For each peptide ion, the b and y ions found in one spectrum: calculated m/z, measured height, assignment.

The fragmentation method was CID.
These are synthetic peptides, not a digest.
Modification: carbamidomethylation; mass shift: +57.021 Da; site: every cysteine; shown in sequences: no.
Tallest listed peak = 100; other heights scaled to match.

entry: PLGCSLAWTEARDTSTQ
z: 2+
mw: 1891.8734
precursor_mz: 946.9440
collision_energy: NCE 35
Mass,Relative intensity,Ion
268.166,1,b3
335.156,2,y3
428.196,13,b4
436.204,3,y4
454.209,1,y8++
515.228,7,b5
551.231,2,y5
597.773,1,y10++
628.312,11,b6
633.291,1,y11++
689.833,2,y12++
699.349,28,b7
707.332,27,y6
733.350,1,y13++
778.369,46,y7
779.870,25,b14++
813.365,1,y14++
823.386,12,b15++
841.876,12,y15++
873.909,25,b16++
885.429,34,b8
898.418,5,y16++
907.412,41,y8
986.476,6,b9
1008.459,100,y9
1115.519,10,b10
1186.556,9,b11
1194.539,93,y10
1265.576,62,y11
1342.657,12,b12
1378.660,15,y12
1457.684,13,b13
1465.692,13,y13
1558.732,8,b14
1625.722,3,y14
1645.764,5,b15
1682.744,12,y15
1746.812,3,b16
1795.828,1,y16
//

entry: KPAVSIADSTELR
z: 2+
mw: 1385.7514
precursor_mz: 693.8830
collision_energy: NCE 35
Mass,Relative intensity,Ion
226.155,11,b2
288.203,41,y2
297.192,5,b3
334.211,1,b7++
396.198,21,y7++
396.261,21,b4
417.246,4,y3
435.240,2,b9++
483.293,8,b5
496.256,1,y9++
518.293,5,y4
545.791,2,y10++
550.285,2,b11++
581.309,3,y11++
596.377,25,b6
605.325,84,y5
629.836,50,y12++
667.414,15,b7
720.352,28,y6
782.441,47,b8
791.389,65,y7
869.473,5,b9
904.473,30,y8
970.520,3,b10
991.505,100,y9
1090.574,46,y10
1099.563,35,b11
1161.611,48,y11
1212.647,6,b12
1258.664,48,y12
//

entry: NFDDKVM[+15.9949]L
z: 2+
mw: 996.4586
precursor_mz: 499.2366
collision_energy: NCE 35
Mass,Relative intensity,Ion
262.119,32,b2
279.137,7,y2
311.167,1,y5++
360.172,1,b6++
377.146,5,b3
378.206,3,y3
433.689,39,b7++
442.215,14,y7++
492.173,1,b4
506.301,2,y4
620.267,2,b5
621.328,13,y5
719.336,8,b6
736.355,100,y6
866.371,6,b7
883.423,2,y7
//

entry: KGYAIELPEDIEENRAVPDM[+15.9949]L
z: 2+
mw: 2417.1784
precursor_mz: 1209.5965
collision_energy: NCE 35
Mass,Relative intensity,Ion
349.187,1,b3
394.164,1,y3
420.224,2,b4
491.217,26,y4
533.308,11,b5
590.285,3,y5
595.280,1,y10++
615.324,1,b11++
662.351,14,b6
679.846,1,b12++
744.367,1,b13++
773.856,1,y13++
775.435,47,b7
801.388,1,b14++
817.424,2,y7
872.488,2,b8
879.439,2,b15++
914.957,2,b16++
931.467,11,y8
943.446,1,y16++
964.492,53,b17++
999.988,1,y17++
1001.530,5,b9
1013.018,2,b18++
1035.507,1,y18++
1060.509,9,y9
1070.531,100,b19++
1116.557,29,b10
1144.049,8,b20++
1145.549,6,y20++
1189.552,7,y10
1229.641,5,b11
1302.636,24,y11
1358.684,6,b12
1417.663,7,y12
1487.726,9,b13
1546.705,3,y13
1601.769,2,b14
1643.758,81,y14
1756.842,18,y15
1757.870,17,b15
1828.908,2,b16
1885.885,8,y16
1927.976,33,b17
1998.969,2,y17
//

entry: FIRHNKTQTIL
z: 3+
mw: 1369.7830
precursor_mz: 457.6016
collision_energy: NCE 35
Mass,Relative intensity,Ion
132.102,2,y1
209.134,1,b3++
245.186,1,y2
261.160,1,b2
277.664,1,b4++
334.685,1,b5++
346.234,1,y3
352.221,1,y6++
398.732,21,b6++
417.261,1,b3
449.256,3,b7++
474.292,1,y4
477.772,1,y8++
513.286,4,b8++
555.823,3,y9++
563.809,19,b9++
575.340,1,y5
612.365,9,y10++
620.352,100,b10++
668.363,1,b5
703.435,1,y6
796.458,1,b6
817.478,1,y7
897.505,1,b7
1025.564,1,b8
1126.612,1,b9
//

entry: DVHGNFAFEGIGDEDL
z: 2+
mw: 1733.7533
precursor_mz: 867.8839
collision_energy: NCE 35
Mass,Relative intensity,Ion
247.129,1,y2
352.162,2,b3
376.171,3,y3
409.183,1,b4
491.198,2,y4
509.225,2,b9++
523.226,5,b5
548.220,27,y5
594.278,3,b11++
622.788,2,b12++
661.304,7,y6
670.294,16,b6
680.302,8,b13++
718.325,43,y7
741.331,35,b7
744.823,15,b14++
802.337,55,b15++
847.368,33,y8
888.400,34,b8
994.436,27,y9
1017.442,47,b9
1065.474,12,y10
1074.464,12,b10
1187.548,100,b11
1212.542,4,y11
1244.569,8,b12
1326.585,1,y12
1359.596,8,b13
1383.606,1,y13
1488.639,3,b14
1520.665,1,y14
1603.666,1,b15
//

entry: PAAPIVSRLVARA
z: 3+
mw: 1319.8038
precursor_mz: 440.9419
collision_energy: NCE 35
Mass,Relative intensity,Ion
159.100,1,y3++
169.097,12,b2
240.134,10,b3
246.156,1,y2
265.176,1,y5++
317.193,1,y3
337.187,1,b4
343.227,1,y6++
386.743,1,y7++
396.740,3,b8++
416.262,1,y4
436.277,1,y8++
450.271,1,b5
453.282,1,b9++
492.819,3,y9++
502.816,1,b10++
529.346,1,y5
538.335,1,b11++
541.346,100,y10++
549.340,1,b6
576.864,61,y11++
612.383,37,y12++
616.385,1,b12++
636.372,1,b7
685.447,1,y6
792.473,1,b8
871.547,1,y8
905.557,1,b9
984.631,1,y9
//

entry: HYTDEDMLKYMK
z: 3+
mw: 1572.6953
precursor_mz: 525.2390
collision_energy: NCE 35
Mass,Relative intensity,Ion
147.113,1,y1
151.068,1,b2++
221.112,1,y3++
259.106,1,b4++
278.153,8,y2
285.159,2,y4++
301.130,40,b2
323.627,1,b5++
341.701,8,y5++
381.140,3,b6++
402.177,3,b3
407.222,70,y6++
441.217,41,y3
464.735,54,y7++
503.203,10,b8++
517.204,63,b4
529.256,5,y8++
567.250,2,b9++
569.312,42,y4
586.770,9,y9++
637.294,44,y10++
646.247,28,b5
648.782,23,b10++
682.396,42,y5
714.302,16,b11++
718.825,100,y11++
761.274,68,b6
813.436,13,y6
892.314,24,b7
928.463,5,y7
1005.398,24,b8
1057.506,2,y8
1133.493,6,b9
1172.533,2,y9
1273.580,1,y10
1296.557,1,b10
//

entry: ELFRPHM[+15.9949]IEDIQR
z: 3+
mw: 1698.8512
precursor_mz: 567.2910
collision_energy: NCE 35
Mass,Relative intensity,Ion
175.119,3,y1
243.134,5,b2
303.178,2,y2
330.669,1,y5++
387.211,2,y6++
390.711,5,b6++
416.262,35,y3
460.729,23,y7++
464.229,30,b7++
520.771,13,b8++
529.258,7,y8++
531.289,25,y4
546.303,96,b4
577.785,19,y9++
585.292,9,b9++
642.806,15,b10++
643.356,11,b5
655.835,9,y10++
660.331,41,y5
699.348,4,b11++
729.370,100,y11++
763.377,11,b12++
773.415,42,y6
780.415,12,b6
785.912,4,y12++
920.451,10,y7
927.451,1,b7
1040.535,1,b8
1154.562,1,y9
//

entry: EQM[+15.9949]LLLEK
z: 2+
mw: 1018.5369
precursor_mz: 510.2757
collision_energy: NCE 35
Mass,Relative intensity,Ion
147.113,3,y1
258.108,12,b2
276.155,33,y2
381.725,8,y6++
389.239,100,y3
405.144,1,b3
445.754,3,y7++
502.324,73,y4
518.228,1,b4
615.408,27,y5
631.312,2,b5
744.396,2,b6
762.443,22,y6
873.439,2,b7
890.502,1,y7
//

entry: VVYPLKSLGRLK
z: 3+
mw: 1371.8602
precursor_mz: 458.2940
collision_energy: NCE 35
Mass,Relative intensity,Ion
130.602,1,y2++
147.113,1,y1
199.144,11,b2
237.163,1,y4++
260.197,1,y2
293.705,1,y5++
337.221,1,y6++
350.723,1,b6++
362.207,4,b3
401.269,3,y7++
416.298,1,y3
450.781,1,b8++
457.811,1,y8++
473.319,2,y4
506.337,22,y9++
572.344,1,b5
586.404,1,y5
587.869,100,y10++
613.885,1,b11++
637.403,9,y11++
673.436,1,y6
700.439,1,b6
787.471,1,b7
801.531,1,y7
914.615,1,y8
//

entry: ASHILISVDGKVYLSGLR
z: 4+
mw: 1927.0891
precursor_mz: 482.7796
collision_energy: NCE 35
Mass,Relative intensity,Ion
148.571,1,b3++
159.076,5,b2
173.116,4,y3++
175.119,3,y1
205.113,1,b4++
216.632,10,y4++
261.655,4,b5++
273.174,5,y5++
288.203,4,y2
296.135,4,b3
318.197,12,b6++
331.534,1,y9+++
345.224,20,y3
361.713,7,b7++
369.877,9,y10+++
374.549,3,b11+++
402.900,26,y11+++
404.240,2,y7++
407.571,5,b12+++
409.219,9,b4
411.248,39,b8++
431.910,89,y12+++
432.257,89,y4
461.926,10,b13+++
468.761,60,b9++
496.798,28,y9++
499.621,14,b14+++
507.300,1,y14+++
522.303,18,b5
528.631,21,b15+++
545.341,27,y5
547.638,3,b16+++
554.311,100,y10++
561.319,6,b11++
585.333,11,b17+++
590.681,3,y16+++
603.846,24,y11++
610.854,31,b12++
635.388,27,b6
647.362,53,y12++
692.385,49,b13++
708.404,12,y6
722.420,16,b7
748.927,19,b14++
760.446,1,y14++
792.443,1,b15++
807.472,2,y7
821.488,2,b8
877.496,1,b17++
935.567,1,y8
936.515,1,b9
992.589,1,y9
993.536,1,b10
1220.700,1,b12
1383.763,1,b13
//

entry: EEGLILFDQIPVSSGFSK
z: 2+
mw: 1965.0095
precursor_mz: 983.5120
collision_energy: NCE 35
Mass,Relative intensity,Ion
316.114,1,b3
381.213,1,y3
429.198,2,b4
438.235,3,y4
461.256,1,y9++
525.267,6,y5
525.285,6,y10++
542.282,5,b5
612.299,13,y6
655.366,6,b6
656.333,2,y12++
711.367,1,y7
712.875,1,y13++
769.417,2,y14++
802.435,5,b7
808.420,100,y8
825.959,1,y15++
854.469,2,y16++
917.461,4,b8
921.504,14,y9
1045.520,9,b9
1049.563,8,y10
1158.604,31,b10
1164.589,28,y11
1255.657,1,b11
1311.658,32,y12
1354.725,5,b12
1424.742,29,y13
1441.757,1,b13
1528.789,1,b14
1537.826,6,y14
1585.811,1,b15
1650.910,1,y15
1707.932,1,y16
1732.879,1,b16
1819.911,1,b17
1836.974,1,y17
//